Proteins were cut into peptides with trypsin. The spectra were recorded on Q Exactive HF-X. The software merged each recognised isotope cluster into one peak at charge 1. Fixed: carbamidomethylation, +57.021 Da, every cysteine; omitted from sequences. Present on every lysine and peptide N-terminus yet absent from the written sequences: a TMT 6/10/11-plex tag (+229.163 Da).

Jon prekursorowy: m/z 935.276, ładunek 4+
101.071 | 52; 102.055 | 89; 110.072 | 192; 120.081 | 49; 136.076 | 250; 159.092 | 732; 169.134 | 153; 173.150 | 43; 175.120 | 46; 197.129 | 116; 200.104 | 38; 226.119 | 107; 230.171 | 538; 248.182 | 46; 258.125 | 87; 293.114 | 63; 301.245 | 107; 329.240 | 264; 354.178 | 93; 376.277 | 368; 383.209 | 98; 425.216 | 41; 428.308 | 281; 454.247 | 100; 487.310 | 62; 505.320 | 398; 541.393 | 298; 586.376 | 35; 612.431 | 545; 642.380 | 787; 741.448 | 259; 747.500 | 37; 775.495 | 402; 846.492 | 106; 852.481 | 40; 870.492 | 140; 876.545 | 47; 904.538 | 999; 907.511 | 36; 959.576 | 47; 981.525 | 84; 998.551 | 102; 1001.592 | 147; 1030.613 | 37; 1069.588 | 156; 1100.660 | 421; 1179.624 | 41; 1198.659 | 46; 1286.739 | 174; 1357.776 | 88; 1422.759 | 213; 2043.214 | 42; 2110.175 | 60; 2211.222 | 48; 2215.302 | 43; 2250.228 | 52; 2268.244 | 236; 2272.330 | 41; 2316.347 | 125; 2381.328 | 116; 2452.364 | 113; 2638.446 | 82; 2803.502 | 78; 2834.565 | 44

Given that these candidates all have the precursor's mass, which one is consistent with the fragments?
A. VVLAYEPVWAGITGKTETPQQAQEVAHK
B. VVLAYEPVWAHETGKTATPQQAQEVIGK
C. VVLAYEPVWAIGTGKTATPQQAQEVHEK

The answer is C. Matched b and y ions per candidate: 18 for A, 15 for B and 28 for C.

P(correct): 99%
Peak labels: 904.538 is b6 | 642.380 is y3 | 159.092 is Imm-W | 612.431 is b4 | 230.171 is whole tag | 1100.660 is b8 | 775.495 is b5 | 505.320 is y2 | 376.277 is y1 | 541.393 is b3 | 428.308 is b2 | 329.240 is b1 | 741.448 is y4 | 136.076 is Imm-Y | 2268.244 is y17 | 1422.759 is y10 | 110.072 is Imm-H | 1286.739 is b9 | 1069.588 is y7 | 169.134 is internal PV-CO | 1001.592 is b7 | 870.492 is y5 | 2316.347 is b18 | 197.129 is internal PV | 2381.328 is y18 | 2452.364 is y19 | 301.245 is a1 | 226.119 is internal PQ | 998.551 is y6 | 454.247 is internal PVWA | 383.209 is internal PVW | 354.178 is internal PQQ | 102.055 is Imm-E | 1357.776 is b10 | 258.125 is internal WA | 981.525 is y6-NH3 | 2638.446 is y20 | 293.114 is internal YE | 487.310 is y2-H2O | 2110.175 is y15 | 2250.228 is y17-H2O | 101.071 is Imm-Q | 2211.222 is y16 | 876.545 is a6 | 2834.565 is y22 | 2215.302 is b17 | 2043.214 is b15 | 425.216 is internal PQQA | 852.481 is y5-H2O | 200.104 is internal QA | 747.500 is a5